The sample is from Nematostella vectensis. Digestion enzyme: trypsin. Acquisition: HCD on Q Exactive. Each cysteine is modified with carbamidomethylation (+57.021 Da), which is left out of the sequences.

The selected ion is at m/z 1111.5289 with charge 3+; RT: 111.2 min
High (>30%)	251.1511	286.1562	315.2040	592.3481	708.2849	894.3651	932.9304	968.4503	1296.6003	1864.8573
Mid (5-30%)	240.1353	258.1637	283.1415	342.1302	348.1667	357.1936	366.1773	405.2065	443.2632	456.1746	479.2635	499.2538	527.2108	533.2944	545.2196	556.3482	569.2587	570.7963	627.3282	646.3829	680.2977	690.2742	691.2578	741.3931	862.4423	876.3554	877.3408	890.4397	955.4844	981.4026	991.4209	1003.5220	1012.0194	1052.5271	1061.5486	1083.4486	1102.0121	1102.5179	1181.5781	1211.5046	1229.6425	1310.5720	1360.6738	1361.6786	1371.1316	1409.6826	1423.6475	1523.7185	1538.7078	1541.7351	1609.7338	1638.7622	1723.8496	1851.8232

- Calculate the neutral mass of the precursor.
  The expression (m/z − 1.00728) × 3 evaluates to 3331.565 Da.

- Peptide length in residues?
  Number of residues: 29.

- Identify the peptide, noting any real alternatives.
  HIDILPENAHILDGNAADLVQECNQFEEK, 90%

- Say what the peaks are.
  1083.4486 y8
1211.5046 y9
1310.5720 y10
1423.6475 y11
1609.7338 y13
1851.8232 y16
1371.1316 y24^2
1541.7351 y27^2
251.1511 b2
366.1773 b3
479.2635 b4
240.1353 b4^2
592.3481 b5
1003.5220 b9
570.7963 b10^2
741.3931 b13^2
862.4423 b16^2
955.4844 b18^2
1012.0194 b19^2
1061.5486 b20^2
348.1667 b3-H2O
1181.5781 b22-NH3^2

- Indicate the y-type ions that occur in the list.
  y8, y9, y10, y11, y13, y16, y24 and y27.